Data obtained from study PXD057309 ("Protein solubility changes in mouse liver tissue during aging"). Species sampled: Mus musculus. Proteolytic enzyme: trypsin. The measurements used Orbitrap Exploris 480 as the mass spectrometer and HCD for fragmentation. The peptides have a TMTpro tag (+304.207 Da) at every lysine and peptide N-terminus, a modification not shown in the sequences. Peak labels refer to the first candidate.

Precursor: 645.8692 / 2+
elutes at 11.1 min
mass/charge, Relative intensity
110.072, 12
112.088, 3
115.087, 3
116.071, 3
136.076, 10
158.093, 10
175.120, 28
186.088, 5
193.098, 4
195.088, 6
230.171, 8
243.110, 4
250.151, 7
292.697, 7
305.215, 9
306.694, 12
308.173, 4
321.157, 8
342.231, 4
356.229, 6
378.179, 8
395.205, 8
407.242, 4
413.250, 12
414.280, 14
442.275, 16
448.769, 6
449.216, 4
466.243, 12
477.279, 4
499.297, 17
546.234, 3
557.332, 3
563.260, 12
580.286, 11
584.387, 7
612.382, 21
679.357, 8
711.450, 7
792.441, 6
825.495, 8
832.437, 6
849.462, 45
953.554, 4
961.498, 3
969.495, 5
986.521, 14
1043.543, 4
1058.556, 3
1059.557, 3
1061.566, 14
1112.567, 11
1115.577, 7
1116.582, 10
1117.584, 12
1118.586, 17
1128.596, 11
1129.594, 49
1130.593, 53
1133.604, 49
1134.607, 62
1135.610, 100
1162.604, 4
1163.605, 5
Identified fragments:
175.120 y1 +R
395.205 y3 +GY
466.243 y4 +A
580.286 y5 +N
679.357 y6 +V
792.441 y7 +L
849.462 y8 +G
442.275 b1 +H
499.297 b2 +G
612.382 b3 +L
711.450 b4 +V
356.229 b4^2
825.495 b5 +N
413.250 b5^2
448.769 b6^2 +A
953.554 b7 +G
477.279 b7^2
158.093 y1-NH3
321.157 y2-NH3
378.179 y3-NH3
449.216 y4-NH3
563.260 y5-NH3
832.437 y8-NH3
414.280 a1
584.387 a3
243.110 NAG internal
110.072 imm H
112.088 imm R-NH3
136.076 imm Y
305.215 cleaved tag
Putative peptide: HGLVNAGYR
Confidence: 99%
Precursor mass error: +5.7 ppm; Explained intensity: 39%; Protein match: Sarcosine dehydrogenase, mitochondrial (Sardh, Q99LB7); Location: 759-767; Species: Mus musculus; Stretches of unproven order: none